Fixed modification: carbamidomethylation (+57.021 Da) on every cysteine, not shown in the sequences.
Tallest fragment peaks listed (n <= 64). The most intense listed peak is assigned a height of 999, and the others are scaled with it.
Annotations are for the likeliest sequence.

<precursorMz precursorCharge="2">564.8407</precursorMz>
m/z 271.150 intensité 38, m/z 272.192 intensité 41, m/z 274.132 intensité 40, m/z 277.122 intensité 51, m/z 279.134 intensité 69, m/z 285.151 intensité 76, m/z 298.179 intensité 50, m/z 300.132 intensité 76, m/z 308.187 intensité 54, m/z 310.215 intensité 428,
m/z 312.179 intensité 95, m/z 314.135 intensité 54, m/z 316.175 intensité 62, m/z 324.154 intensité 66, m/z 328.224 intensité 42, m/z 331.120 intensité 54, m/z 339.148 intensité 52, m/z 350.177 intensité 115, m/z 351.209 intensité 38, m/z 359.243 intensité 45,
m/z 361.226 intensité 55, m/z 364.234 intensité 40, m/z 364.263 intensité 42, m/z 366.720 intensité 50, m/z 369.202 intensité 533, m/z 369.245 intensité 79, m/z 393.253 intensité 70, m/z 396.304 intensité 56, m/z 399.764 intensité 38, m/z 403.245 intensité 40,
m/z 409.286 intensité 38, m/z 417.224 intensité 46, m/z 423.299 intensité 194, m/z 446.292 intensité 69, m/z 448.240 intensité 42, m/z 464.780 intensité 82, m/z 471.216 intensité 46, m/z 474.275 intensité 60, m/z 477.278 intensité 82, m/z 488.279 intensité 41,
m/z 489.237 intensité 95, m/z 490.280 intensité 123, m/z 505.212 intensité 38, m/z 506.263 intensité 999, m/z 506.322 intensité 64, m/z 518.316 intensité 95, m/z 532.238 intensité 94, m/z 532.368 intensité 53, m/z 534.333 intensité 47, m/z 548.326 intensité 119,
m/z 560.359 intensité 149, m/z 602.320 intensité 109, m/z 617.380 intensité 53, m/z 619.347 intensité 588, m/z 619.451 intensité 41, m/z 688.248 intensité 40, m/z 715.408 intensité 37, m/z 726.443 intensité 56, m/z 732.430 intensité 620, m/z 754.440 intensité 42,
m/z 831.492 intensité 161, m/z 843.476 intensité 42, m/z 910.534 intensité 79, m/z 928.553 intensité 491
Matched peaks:
b(3) 298.179
internal PVL 310.215
y(2) 312.179
internal LLH 364.234
y(6)++ 366.720
y(3) 369.202
internal VPVL 409.286
internal PVLL 423.299
y(8)++ 464.780
y(4)-NH3 489.237
y(4) 506.263
internal PVLLH 560.359
y(5)-NH3 602.320
internal PVLLHG 617.380
y(5) 619.347
y(6)-NH3 715.408
y(6) 732.430
y(7) 831.492
y(8) 928.553
Ranked matches:
  TVPVLLHGHR: secure, 99%
Modifications: none
Molecular formula: C51H85N17O12
Monoisotopic mass: 1127.6564 Da
Precursor error: +9.3 ppm
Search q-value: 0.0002
Precursor neutral mass: 1127.667 Da
Order taken from the database: T1-V2, H9-R10

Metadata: Sample source (organism): Hordeum vulgare. The sample: strain: Morex. enzyme=trypsin. These spectra were measured on maXis.